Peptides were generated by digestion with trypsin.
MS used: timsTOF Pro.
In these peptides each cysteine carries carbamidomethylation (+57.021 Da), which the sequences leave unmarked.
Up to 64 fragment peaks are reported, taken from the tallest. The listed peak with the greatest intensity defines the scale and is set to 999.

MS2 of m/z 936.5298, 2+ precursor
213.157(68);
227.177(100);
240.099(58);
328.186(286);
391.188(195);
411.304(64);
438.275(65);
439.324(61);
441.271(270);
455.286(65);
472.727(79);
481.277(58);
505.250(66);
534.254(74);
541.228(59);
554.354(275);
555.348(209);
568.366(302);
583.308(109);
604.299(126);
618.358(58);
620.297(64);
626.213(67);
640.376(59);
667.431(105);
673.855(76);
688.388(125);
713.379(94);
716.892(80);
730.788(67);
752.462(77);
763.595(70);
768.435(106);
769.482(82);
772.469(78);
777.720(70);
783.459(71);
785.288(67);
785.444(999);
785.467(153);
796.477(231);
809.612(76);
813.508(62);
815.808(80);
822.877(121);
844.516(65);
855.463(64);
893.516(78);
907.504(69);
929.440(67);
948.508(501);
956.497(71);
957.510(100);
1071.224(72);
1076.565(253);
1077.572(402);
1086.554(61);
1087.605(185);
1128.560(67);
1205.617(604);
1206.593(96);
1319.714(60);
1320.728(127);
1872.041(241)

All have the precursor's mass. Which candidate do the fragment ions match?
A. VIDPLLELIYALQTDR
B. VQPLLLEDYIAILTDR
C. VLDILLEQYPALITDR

(C)
Looking at matched b and y ions, we get 3 for A, 3 for B and 13 for C.

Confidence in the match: 99%
Explained peaks:
  213.157 b2
  328.186 b3
  391.188 y3
  441.271 b4
  455.286 internal-LDIL
  534.254 internal-LEQY
  554.354 b5
  667.431 b6
  688.388 y6
  768.435 y7-NH3
  785.444 y7
  796.477 b7
  907.504 b8-NH3
  948.508 y8
  1076.565 y9
  1087.605 b9
  1205.617 y10
  1872.041 p